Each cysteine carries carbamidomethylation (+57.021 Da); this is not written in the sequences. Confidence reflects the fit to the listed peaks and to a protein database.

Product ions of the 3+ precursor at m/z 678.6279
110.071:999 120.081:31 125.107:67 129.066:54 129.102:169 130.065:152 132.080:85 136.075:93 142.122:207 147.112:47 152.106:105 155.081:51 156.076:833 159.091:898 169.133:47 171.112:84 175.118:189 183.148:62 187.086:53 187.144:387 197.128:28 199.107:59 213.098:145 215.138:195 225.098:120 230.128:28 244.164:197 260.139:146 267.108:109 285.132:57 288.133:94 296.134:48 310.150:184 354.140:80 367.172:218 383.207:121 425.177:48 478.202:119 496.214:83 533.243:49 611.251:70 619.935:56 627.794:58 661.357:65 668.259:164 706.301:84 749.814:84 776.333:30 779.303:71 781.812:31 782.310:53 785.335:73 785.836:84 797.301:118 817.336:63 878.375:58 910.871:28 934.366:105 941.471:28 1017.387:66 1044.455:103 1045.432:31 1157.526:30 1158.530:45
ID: LTWASHEKM(+15.99)HEGDEGPGH
Match confidence: 0.99
PTMs: oxidation on M9
Chemical formula: C86H124N26O30S
Precursor mass error: -3.9 ppm
Intensity explained: 69%
Bonds covered: 11 of 17
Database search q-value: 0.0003
Assignments: 156.08: y1 | 213.10: y2 | 310.15: y3 | 367.17: y4 | 496.21: y5 | 668.26: y7 | 797.30: y8 | 934.37: y9 | 781.81: y14^2 | 817.34: y15^2 | 215.14: b2 | 478.20: y5-H2O | 779.30: y8-H2O | 749.81: y14-CH4SO^2 | 785.34: y15-CH4SO^2 | 197.13: b2-H2O | 383.21: b3-H2O | 187.14: a2 | 155.08: int(GP) | 225.10: int(SH) | 260.14: int(TW-CO) | 267.11: int(HE) | 288.13: int(TW) | 296.13: int(ASH) | 354.14: int(SHE) | 425.18: int(ASHE) | 110.07: imm. H | 159.09: imm. W | 782.31: y14^2 iso1 | 785.84: y15-CH4SO^2 iso1

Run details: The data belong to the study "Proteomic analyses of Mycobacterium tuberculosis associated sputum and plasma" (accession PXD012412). Species listed for the study: Mycobacterium tuberculosis and Homo sapiens. The sample: extract: FASP tryptic digest. Enzymatic digestion was performed using trypsin. Instrument = Q Exactive; fragmentation = HCD.